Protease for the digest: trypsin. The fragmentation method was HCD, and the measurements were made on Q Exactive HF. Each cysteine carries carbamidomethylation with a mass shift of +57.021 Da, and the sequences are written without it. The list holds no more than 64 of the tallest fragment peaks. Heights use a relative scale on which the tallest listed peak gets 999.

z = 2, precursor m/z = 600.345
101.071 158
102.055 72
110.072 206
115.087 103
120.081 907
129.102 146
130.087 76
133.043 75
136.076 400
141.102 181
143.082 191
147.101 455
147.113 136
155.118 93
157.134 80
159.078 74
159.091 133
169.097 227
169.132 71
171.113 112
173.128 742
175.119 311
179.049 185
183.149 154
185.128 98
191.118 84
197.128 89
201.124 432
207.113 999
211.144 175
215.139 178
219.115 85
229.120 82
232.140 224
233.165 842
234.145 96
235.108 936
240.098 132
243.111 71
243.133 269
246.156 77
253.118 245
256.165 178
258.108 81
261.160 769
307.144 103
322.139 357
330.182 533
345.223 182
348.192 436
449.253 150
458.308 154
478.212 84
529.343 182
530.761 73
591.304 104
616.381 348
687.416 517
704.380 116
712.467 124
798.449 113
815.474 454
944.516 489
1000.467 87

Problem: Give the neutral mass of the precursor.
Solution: From (m/z − 1.00728) × 2 we get 1198.675 Da.

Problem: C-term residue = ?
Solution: Arginine, written R.

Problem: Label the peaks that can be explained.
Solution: 175.119 (y1), 232.140 (y2), 345.223 (y3), 458.308 (y4), 529.343 (y5), 616.381 (y6), 687.416 (y7), 815.474 (y8), 944.516 (y9), 143.082 (b2), 256.165 (b3), 798.449 (y8-NH3), 115.087 (a2), 101.071 (immonium Q), 102.055 (immonium E)

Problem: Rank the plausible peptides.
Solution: AAIEQASALLGR, firm